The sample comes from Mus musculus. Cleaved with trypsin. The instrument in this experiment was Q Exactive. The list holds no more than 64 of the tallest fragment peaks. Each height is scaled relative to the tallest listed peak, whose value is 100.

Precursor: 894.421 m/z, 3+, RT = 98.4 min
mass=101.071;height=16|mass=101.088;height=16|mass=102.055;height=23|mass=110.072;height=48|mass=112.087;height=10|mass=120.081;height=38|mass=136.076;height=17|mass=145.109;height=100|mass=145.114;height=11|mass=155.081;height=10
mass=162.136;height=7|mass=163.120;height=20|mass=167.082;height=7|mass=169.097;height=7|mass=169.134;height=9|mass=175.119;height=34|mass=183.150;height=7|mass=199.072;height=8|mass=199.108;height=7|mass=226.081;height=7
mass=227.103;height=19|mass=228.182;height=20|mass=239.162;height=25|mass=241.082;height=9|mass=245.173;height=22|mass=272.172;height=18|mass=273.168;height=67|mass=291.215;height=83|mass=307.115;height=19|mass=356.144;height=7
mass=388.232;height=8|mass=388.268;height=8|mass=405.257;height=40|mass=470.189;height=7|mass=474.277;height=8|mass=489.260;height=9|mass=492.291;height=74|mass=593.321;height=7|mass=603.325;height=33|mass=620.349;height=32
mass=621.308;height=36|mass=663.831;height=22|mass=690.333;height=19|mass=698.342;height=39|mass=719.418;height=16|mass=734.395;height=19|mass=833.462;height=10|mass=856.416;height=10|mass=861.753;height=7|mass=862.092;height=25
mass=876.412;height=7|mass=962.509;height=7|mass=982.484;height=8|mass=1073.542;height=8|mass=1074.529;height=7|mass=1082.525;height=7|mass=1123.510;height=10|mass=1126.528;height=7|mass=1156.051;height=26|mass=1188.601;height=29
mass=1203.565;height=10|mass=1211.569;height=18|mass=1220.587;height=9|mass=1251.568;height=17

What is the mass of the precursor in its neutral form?
2680.241 Da, found by subtracting 1.00728 from the m/z and multiplying the difference by 3.

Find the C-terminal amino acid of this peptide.
The residue is lysine (K).

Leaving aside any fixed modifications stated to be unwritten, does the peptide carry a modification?
Yes, this peptide carries an iTRAQ 4-plex tag on the N-terminus, phosphorylation on S11 and an iTRAQ 4-plex tag on K20.

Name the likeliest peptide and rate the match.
{"(itraq4)-QFSNISFSRDS(ph)PEENVQSNK(itraq4)": "90%", "(itraq4)-QFSNIS(ph)FSRDSPEENVQSNK(itraq4)": "5%"}

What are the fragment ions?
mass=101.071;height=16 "immonium Q"|mass=101.088;height=16 "none"|mass=102.055;height=23 "immonium E"|mass=110.072;height=48 "none"|mass=112.087;height=10 "immonium R-NH3"|mass=120.081;height=38 "immonium F"|mass=136.076;height=17 "none"|mass=145.109;height=100 "tag ion"|mass=145.114;height=11 "none"|mass=155.081;height=10 "none"
mass=162.136;height=7 "none"|mass=163.120;height=20 "none"|mass=167.082;height=7 "none"|mass=169.097;height=7 "none"|mass=169.134;height=9 "none"|mass=175.119;height=34 "none"|mass=183.150;height=7 "none"|mass=199.072;height=8 "none"|mass=199.108;height=7 "int PE-CO"|mass=226.081;height=7 "none"
mass=227.103;height=19 "int PE"|mass=228.182;height=20 "none"|mass=239.162;height=25 "none"|mass=241.082;height=9 "none"|mass=245.173;height=22 "a1"|mass=272.172;height=18 "none"|mass=273.168;height=67 "b1"|mass=291.215;height=83 "y1"|mass=307.115;height=19 "none"|mass=356.144;height=7 "int PEE"
mass=388.232;height=8 "y2-NH3"|mass=388.268;height=8 "none"|mass=405.257;height=40 "y2"|mass=470.189;height=7 "int PEEN"|mass=474.277;height=8 "y3-H2O"|mass=489.260;height=9 "b3-H2O"|mass=492.291;height=74 "y3"|mass=593.321;height=7 "a4"|mass=603.325;height=33 "y4-NH3"|mass=620.349;height=32 "y4"
mass=621.308;height=36 "b4"|mass=663.831;height=22 "b10²⁺"|mass=690.333;height=19 "none"|mass=698.342;height=39 "b11-H3PO4²⁺"|mass=719.418;height=16 "y5"|mass=734.395;height=19 "b5"|mass=833.462;height=10 "y6"|mass=856.416;height=10 "none"|mass=861.753;height=7 "none"|mass=862.092;height=25 "none"
mass=876.412;height=7 "none"|mass=962.509;height=7 "y7"|mass=982.484;height=8 "none"|mass=1073.542;height=8 "y8-H2O"|mass=1074.529;height=7 "y8-NH3"|mass=1082.525;height=7 "y18-H3PO4²⁺"|mass=1123.510;height=10 "none"|mass=1126.528;height=7 "none"|mass=1156.051;height=26 "y19-H3PO4²⁺"|mass=1188.601;height=29 "y9"
mass=1203.565;height=10 "none"|mass=1211.569;height=18 "none"|mass=1220.587;height=9 "none"|mass=1251.568;height=17 "none"

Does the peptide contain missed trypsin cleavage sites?
After R9; 1 in total.

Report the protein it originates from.
Trinucleotide repeat-containing gene 6A protein (Tnrc6a, Q3UHK8), residues 1192 to 1211.

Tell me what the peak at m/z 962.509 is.
At m/z 962.509 the ion is y7, which denotes the last 7 residues (ENVQSNK), charge 1+.

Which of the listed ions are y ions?
y1, y2, y3, y4, y5, y6, y7 and y9.